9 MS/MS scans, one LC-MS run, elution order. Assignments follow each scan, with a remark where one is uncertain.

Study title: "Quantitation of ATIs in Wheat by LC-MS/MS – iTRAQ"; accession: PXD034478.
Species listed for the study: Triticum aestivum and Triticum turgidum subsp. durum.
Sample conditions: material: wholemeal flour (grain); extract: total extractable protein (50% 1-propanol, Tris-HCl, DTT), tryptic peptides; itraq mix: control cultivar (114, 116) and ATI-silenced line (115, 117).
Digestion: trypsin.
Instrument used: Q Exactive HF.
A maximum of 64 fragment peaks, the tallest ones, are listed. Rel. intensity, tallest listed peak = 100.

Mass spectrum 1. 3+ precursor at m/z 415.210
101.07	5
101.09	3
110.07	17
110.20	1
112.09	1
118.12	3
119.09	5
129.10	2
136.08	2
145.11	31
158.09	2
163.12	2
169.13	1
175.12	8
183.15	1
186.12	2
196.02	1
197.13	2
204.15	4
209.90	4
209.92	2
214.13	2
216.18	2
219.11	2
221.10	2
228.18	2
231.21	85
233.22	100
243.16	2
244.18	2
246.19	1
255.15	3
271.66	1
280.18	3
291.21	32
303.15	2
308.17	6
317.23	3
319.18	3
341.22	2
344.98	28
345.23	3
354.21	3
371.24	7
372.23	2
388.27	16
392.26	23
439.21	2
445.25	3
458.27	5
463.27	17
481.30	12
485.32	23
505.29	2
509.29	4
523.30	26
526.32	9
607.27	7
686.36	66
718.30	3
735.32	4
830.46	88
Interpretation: [iTRAQ4plex]-VQHQC[Methylthio]SPVR - 90%
Bonds covered: 7 of 8
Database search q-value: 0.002
Order not shown by the fragments: P7-V8
Assigned peaks:
101.07	5	Q immonium
101.09	3	?
110.07	17	H immonium
110.20	1	?
112.09	1	R-NH3 immonium
118.12	3	?
119.09	5	?
129.10	2	?
136.08	2	?
145.11	31	whole tag
158.09	2	y_1-NH3
163.12	2	?
169.13	1	?
175.12	8	y_1
183.15	1	?
186.12	2	y_3^2+
196.02	1	?
197.13	2	?
204.15	4	?
209.90	4	?
209.92	2	?
214.13	2	?
216.18	2	a_1
219.11	2	?
221.10	2	?
228.18	2	?
231.21	85	?
233.22	100	?
243.16	2	?
244.18	2	b_1
246.19	1	?
255.15	3	b_3^2+
271.66	1	?
280.18	3	?
291.21	32	?
303.15	2	?
308.17	6	?
317.23	3	?
319.18	3	b_4^2+
341.22	2	?
344.98	28	?
345.23	3	?
354.21	3	y_3-NH3
371.24	7	y_3
372.23	2	b_2
388.27	16	?
392.26	23	?
439.21	2	?
445.25	3	?
458.27	5	y_4
463.27	17	?
481.30	12	a_3
485.32	23	?
505.29	2	?
509.29	4	b_3
523.30	26	?
526.32	9	?
607.27	7	y_5
686.36	66	?
718.30	3	y_6-NH3
735.32	4	y_6
830.46	88	?

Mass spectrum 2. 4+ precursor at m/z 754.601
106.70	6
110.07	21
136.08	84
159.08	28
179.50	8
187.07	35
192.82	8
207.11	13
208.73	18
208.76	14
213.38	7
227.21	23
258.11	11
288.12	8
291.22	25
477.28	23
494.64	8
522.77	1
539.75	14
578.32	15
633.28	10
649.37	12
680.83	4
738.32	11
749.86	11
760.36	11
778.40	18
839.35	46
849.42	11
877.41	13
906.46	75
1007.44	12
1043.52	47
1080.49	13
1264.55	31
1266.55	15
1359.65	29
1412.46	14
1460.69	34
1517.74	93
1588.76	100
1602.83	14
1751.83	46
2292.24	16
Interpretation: DATGQQHTPAAGEYAGTGTGTHGAEATGEK[iTRAQ4plex] - 99%
Bonds covered: 18 of 29
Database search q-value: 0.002
Order not shown by the fragments: D1-A2, G4-H7, P9-A10, G12-E13, G18-T21, G23-A24, G28-E29
Assigned peaks:
106.70	6	?
110.07	21	H immonium
136.08	84	Y immonium
159.08	28	a_2
179.50	8	?
187.07	35	b_2
192.82	8	?
207.11	13	?
208.73	18	?
208.76	14	?
213.38	7	?
227.21	23	?
258.11	11	int(AGE)
288.12	8	b_3
291.22	25	y_1
477.28	23	y_3
494.64	8	?
522.77	1	?
539.75	14	b_11^2+
578.32	15	y_4
633.28	10	?
649.37	12	y_5
680.83	4	?
738.32	11	b_7
749.86	11	?
760.36	11	?
778.40	18	y_6
839.35	46	b_8
849.42	11	?
877.41	13	?
906.46	75	y_8
1007.44	12	b_10
1043.52	47	y_9
1080.49	13	y_22-NH3^2+
1264.55	31	b_13
1266.55	15	?
1359.65	29	y_13
1412.46	14	?
1460.69	34	y_14
1517.74	93	y_15
1588.76	100	y_16
1602.83	14	?
1751.83	46	y_17
2292.24	16	?

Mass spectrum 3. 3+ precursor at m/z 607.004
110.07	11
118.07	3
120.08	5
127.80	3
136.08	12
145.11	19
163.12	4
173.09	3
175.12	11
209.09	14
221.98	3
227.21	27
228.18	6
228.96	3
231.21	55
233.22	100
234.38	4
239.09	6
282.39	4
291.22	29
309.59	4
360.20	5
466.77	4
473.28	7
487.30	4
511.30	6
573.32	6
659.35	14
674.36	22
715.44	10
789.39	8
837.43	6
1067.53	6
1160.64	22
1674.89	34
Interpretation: [iTRAQ4plex]-GGTIADK[iTRAQ4plex]VDYGYK[iTRAQ4plex] - 99%
Bonds covered: 7 of 12
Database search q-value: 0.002
Order not shown by the fragments: G1-T3, A5-D6, K7-V8, G11-Y12
Assigned peaks:
110.07	11	?
118.07	3	?
120.08	5	?
127.80	3	?
136.08	12	Y immonium
145.11	19	whole tag
163.12	4	?
173.09	3	?
175.12	11	?
209.09	14	?
221.98	3	?
227.21	27	?
228.18	6	?
228.96	3	?
231.21	55	?
233.22	100	?
234.38	4	?
239.09	6	?
282.39	4	?
291.22	29	y_1
309.59	4	?
360.20	5	b_3
466.77	4	?
473.28	7	b_4
487.30	4	int(DK[iTRAQ4plex]V)
511.30	6	y_3
573.32	6	b_9^2+
659.35	14	b_6
674.36	22	y_4
715.44	10	?
789.39	8	y_5
837.43	6	?
1067.53	6	?
1160.64	22	y_7
1674.89	34	?

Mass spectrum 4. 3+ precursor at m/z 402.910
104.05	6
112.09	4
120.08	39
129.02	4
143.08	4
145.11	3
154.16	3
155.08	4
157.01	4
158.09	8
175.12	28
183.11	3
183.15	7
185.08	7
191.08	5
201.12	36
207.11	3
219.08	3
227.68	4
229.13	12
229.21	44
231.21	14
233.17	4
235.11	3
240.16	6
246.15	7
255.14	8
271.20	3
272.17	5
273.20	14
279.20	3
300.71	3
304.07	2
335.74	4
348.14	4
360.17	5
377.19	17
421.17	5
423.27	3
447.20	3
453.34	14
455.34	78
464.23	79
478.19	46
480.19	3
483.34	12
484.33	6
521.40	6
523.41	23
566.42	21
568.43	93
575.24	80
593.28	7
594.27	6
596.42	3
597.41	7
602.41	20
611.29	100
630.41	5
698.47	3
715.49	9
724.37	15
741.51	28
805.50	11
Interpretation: [iTRAQ4plex]-KPIIFSMAR - 55%; else K[iTRAQ4plex]PIIFSMAR - 35%; else K[iTRAQ4plex]PILFSMAR - 5%
Assigned peaks for the leading candidate:
104.05	6	M immonium
112.09	4	R-NH3 immonium
120.08	39	F immonium
129.02	4	?
143.08	4	?
145.11	3	whole tag
154.16	3	?
155.08	4	?
157.01	4	?
158.09	8	y_1-NH3
175.12	28	y_1
183.11	3	?
183.15	7	?
185.08	7	?
191.08	5	int(SM-CO)
201.12	36	?
207.11	3	int(FS-CO)
219.08	3	int(SM)
227.68	4	?
229.13	12	y_2-NH3
229.21	44	?
231.21	14	?
233.17	4	b_3-H2O^2+
235.11	3	int(FS)
240.16	6	?
246.15	7	y_2
255.14	8	?
271.20	3	?
272.17	5	?
273.20	14	b_1
279.20	3	?
300.71	3	?
304.07	2	?
335.74	4	?
348.14	4	?
360.17	5	y_3-NH3
377.19	17	y_3
421.17	5	?
423.27	3	?
447.20	3	y_4-NH3
453.34	14	?
455.34	78	a_3
464.23	79	y_4
478.19	46	?
480.19	3	?
483.34	12	b_3
484.33	6	?
521.40	6	?
523.41	23	?
566.42	21	?
568.43	93	a_4
575.24	80	?
593.28	7	y_5-H2O
594.27	6	?
596.42	3	b_4
597.41	7	?
602.41	20	?
611.29	100	y_5
630.41	5	?
698.47	3	?
715.49	9	?
724.37	15	y_6
741.51	28	?
805.50	11	?

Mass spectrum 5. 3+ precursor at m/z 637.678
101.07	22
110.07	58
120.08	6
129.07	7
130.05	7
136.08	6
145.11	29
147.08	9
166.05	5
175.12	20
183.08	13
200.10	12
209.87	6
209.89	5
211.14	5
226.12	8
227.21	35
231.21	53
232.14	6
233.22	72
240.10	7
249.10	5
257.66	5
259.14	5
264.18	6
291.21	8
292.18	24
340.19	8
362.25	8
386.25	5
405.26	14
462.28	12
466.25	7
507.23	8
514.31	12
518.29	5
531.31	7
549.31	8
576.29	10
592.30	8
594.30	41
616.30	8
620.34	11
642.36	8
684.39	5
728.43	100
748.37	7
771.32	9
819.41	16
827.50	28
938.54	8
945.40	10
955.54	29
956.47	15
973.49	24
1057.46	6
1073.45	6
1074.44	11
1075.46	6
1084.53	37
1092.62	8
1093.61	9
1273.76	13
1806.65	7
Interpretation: [iTRAQ4plex]-SFSQPQHQVPIEITR - 99%
Bonds covered: 9 of 14
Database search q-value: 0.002
Order not shown by the fragments: F2-S3, P5-Q6, P10-I11, E12-T14
Assigned peaks:
101.07	22	Q immonium
110.07	58	H immonium
120.08	6	F immonium
129.07	7	?
130.05	7	?
136.08	6	?
145.11	29	whole tag
147.08	9	?
166.05	5	?
175.12	20	y_1
183.08	13	?
200.10	12	?
209.87	6	?
209.89	5	?
211.14	5	int(PI)
226.12	8	int(QP)
227.21	35	?
231.21	53	?
232.14	6	b_1
233.22	72	?
240.10	7	?
249.10	5	?
257.66	5	?
259.14	5	y_2-NH3
264.18	6	?
291.21	8	?
292.18	24	?
340.19	8	int(PIE)
362.25	8	?
386.25	5	?
405.26	14	?
462.28	12	?
466.25	7	b_3
507.23	8	?
514.31	12	?
518.29	5	y_4
531.31	7	?
549.31	8	?
576.29	10	b_4-H2O
592.30	8	b_9^2+
594.30	41	b_4
616.30	8	?
620.34	11	?
642.36	8	?
684.39	5	?
728.43	100	y_6
748.37	7	?
771.32	9	?
819.41	16	b_6
827.50	28	y_7
938.54	8	y_8-NH3
945.40	10	?
955.54	29	y_8
956.47	15	b_7
973.49	24	?
1057.46	6	?
1073.45	6	?
1074.44	11	?
1075.46	6	?
1084.53	37	b_8
1092.62	8	y_9
1093.61	9	?
1273.76	13	?
1806.65	7	?

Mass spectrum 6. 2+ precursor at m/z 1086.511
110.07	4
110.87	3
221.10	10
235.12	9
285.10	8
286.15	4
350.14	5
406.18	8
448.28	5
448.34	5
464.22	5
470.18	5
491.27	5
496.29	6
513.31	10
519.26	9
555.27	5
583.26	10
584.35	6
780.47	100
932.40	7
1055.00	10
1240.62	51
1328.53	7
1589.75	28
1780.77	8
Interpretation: M[Oxidation]HANLPHDPC[Methylthio]VDPVAPLQR - 90%
Bonds covered: 7 of 18
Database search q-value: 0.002
Order not shown by the fragments: M1-H2, A3-N4, P6-D8, P9-D12, P13-V14, P16-R19
Assigned peaks:
110.07	4	H immonium
110.87	3	?
221.10	10	b_2-CH4SO
235.12	9	int(PH)
285.10	8	b_2
286.15	4	y_2-NH3
350.14	5	int(PHD)
406.18	8	?
448.28	5	?
448.34	5	?
464.22	5	?
470.18	5	b_4
491.27	5	?
496.29	6	y_4-NH3
513.31	10	y_4
519.26	9	b_5-CH4SO
555.27	5	a_5
583.26	10	b_5
584.35	6	y_5
780.47	100	y_7
932.40	7	b_8
1055.00	10	?
1240.62	51	y_11
1328.53	7	?
1589.75	28	y_14
1780.77	8	?

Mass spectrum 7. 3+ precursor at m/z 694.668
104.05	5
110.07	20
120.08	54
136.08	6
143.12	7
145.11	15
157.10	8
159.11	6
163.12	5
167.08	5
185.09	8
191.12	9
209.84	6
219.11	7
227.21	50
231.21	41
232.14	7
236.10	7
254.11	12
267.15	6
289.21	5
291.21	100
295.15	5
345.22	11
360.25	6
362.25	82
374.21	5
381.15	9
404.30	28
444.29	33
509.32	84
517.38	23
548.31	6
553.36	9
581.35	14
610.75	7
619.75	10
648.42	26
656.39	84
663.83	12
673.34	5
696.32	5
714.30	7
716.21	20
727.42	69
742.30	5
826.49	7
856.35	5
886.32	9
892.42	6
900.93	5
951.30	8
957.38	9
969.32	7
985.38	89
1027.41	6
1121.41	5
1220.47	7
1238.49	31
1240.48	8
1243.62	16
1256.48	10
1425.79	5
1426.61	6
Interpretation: VGIC[Methylthio]GEHGGEPSSVAFFAK[iTRAQ4plex] - 99%
Bonds covered: 9 of 18
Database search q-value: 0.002
Order not shown by the fragments: V1-G2, I3-H7, G8-E10, P11-S13
Assigned peaks:
104.05	5	?
110.07	20	H immonium
120.08	54	F immonium
136.08	6	?
143.12	7	?
145.11	15	whole tag
157.10	8	b_2
159.11	6	?
163.12	5	?
167.08	5	int(PS-H2O)
185.09	8	int(PS)
191.12	9	int(AF-CO)
209.84	6	?
219.11	7	int(AF)
227.21	50	?
231.21	41	?
232.14	7	?
236.10	7	?
254.11	12	?
267.15	6	int(FF-CO)
289.21	5	?
291.21	100	y_1
295.15	5	int(FF)
345.22	11	y_2-NH3
360.25	6	?
362.25	82	y_2
374.21	5	?
381.15	9	int(GEHG)
404.30	28	?
444.29	33	?
509.32	84	y_3
517.38	23	?
548.31	6	?
553.36	9	?
581.35	14	?
610.75	7	?
619.75	10	b_13-H2O^2+
648.42	26	?
656.39	84	y_4
663.83	12	?
673.34	5	?
696.32	5	?
714.30	7	a_7
716.21	20	?
727.42	69	y_5
742.30	5	b_7
826.49	7	y_6
856.35	5	?
886.32	9	?
892.42	6	?
900.93	5	?
951.30	8	?
957.38	9	a_10
969.32	7	?
985.38	89	b_10
1027.41	6	?
1121.41	5	?
1220.47	7	?
1238.49	31	b_13-H2O
1240.48	8	?
1243.62	16	?
1256.48	10	?
1425.79	5	?
1426.61	6	b_15

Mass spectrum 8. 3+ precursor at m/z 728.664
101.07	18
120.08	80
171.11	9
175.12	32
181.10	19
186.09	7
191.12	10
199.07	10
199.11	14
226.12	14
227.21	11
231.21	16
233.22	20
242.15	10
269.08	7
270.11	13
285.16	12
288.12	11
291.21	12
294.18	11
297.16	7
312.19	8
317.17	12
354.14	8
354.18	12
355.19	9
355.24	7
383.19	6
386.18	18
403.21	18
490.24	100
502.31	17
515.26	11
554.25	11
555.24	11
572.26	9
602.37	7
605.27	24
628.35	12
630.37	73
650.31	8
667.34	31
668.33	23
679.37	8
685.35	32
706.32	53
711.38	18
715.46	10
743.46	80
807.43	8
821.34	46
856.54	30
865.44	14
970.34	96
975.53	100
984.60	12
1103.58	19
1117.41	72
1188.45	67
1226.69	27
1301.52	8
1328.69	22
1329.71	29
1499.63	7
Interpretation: ESALGNIPTIAFC[Methylthio]DTDSPMR - 99%
Bonds covered: 13 of 19
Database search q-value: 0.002
Order not shown by the fragments: E1-A3, L4-N6, P8-T9, P18-M19
Assigned peaks:
101.07	18	?
120.08	80	F immonium
171.11	9	int(LG)
175.12	32	y_1
181.10	19	int(PT-H2O)
186.09	7	?
191.12	10	?
199.07	10	b_2-H2O
199.11	14	int(PT)
226.12	14	?
227.21	11	?
231.21	16	?
233.22	20	?
242.15	10	int(ALG)
269.08	7	?
270.11	13	b_3-H2O
285.16	12	int(LGN)
288.12	11	b_3
291.21	12	?
294.18	11	int(IPT-H2O)
297.16	7	?
312.19	8	int(IPT)
317.17	12	?
354.14	8	?
354.18	12	?
355.19	9	?
355.24	7	?
383.19	6	b_4-H2O
386.18	18	y_3-NH3
403.21	18	y_3
490.24	100	y_4
502.31	17	?
515.26	11	?
554.25	11	b_6-H2O
555.24	11	b_6-NH3
572.26	9	b_6
602.37	7	?
605.27	24	y_5
628.35	12	?
630.37	73	?
650.31	8	?
667.34	31	b_7-H2O
668.33	23	b_7-NH3
679.37	8	?
685.35	32	b_7
706.32	53	y_6
711.38	18	?
715.46	10	?
743.46	80	?
807.43	8	?
821.34	46	y_7
856.54	30	?
865.44	14	b_9-H2O
970.34	96	y_8
975.53	100	?
984.60	12	?
1103.58	19	?
1117.41	72	y_9
1188.45	67	y_10
1226.69	27	?
1301.52	8	y_11
1328.69	22	?
1329.71	29	?
1499.63	7	y_13

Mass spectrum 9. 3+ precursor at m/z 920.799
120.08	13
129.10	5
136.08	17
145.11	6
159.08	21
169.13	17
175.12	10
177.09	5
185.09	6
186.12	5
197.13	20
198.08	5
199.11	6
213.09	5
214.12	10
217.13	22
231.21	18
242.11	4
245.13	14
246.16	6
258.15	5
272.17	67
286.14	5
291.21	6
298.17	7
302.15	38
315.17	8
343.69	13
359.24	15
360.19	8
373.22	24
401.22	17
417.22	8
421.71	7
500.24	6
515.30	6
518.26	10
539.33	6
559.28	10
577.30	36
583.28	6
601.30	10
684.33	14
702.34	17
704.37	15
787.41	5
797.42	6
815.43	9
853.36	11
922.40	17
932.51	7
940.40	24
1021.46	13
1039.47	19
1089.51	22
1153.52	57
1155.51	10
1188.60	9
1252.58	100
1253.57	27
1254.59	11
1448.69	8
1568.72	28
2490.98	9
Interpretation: [iTRAQ4plex]-TLPTM[Oxidation]C[Methylthio]SVNVPVYGTTTIVPFGVGT - 90%
Bonds covered: 9 of 24
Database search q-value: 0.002
Order not shown by the fragments: P3-M5, C6-S7, P11-V19, P20-V23, G24-T25
Assigned peaks:
120.08	13	F immonium
129.10	5	?
136.08	17	Y immonium
145.11	6	whole tag
159.08	21	y_2-H2O
169.13	17	int(VP-CO)
175.12	10	?
177.09	5	y_2
185.09	6	?
186.12	5	int(VN-CO)
197.13	20	int(VP)
198.08	5	?
199.11	6	int(PT)
213.09	5	?
214.12	10	int(VN)
217.13	22	int(PF-CO)
231.21	18	?
242.11	4	?
245.13	14	int(PF)
246.16	6	b_1
258.15	5	y_3-H2O
272.17	67	?
286.14	5	?
291.21	6	?
298.17	7	?
302.15	38	int(PFG)
315.17	8	y_4-H2O
343.69	13	?
359.24	15	b_2
360.19	8	int(PVY)
373.22	24	?
401.22	17	int(VPFG)
417.22	8	int(PVYG)
421.71	7	?
500.24	6	?
515.30	6	?
518.26	10	?
539.33	6	b_4-H2O
559.28	10	y_6-H2O
577.30	36	y_6
583.28	6	?
601.30	10	?
684.33	14	?
702.34	17	?
704.37	15	b_5
787.41	5	?
797.42	6	?
815.43	9	?
853.36	11	?
922.40	17	b_7-H2O
932.51	7	?
940.40	24	b_7
1021.46	13	b_8-H2O
1039.47	19	b_8
1089.51	22	?
1153.52	57	b_9
1155.51	10	?
1188.60	9	?
1252.58	100	b_10
1253.57	27	?
1254.59	11	?
1448.69	8	?
1568.72	28	?
2490.98	9	?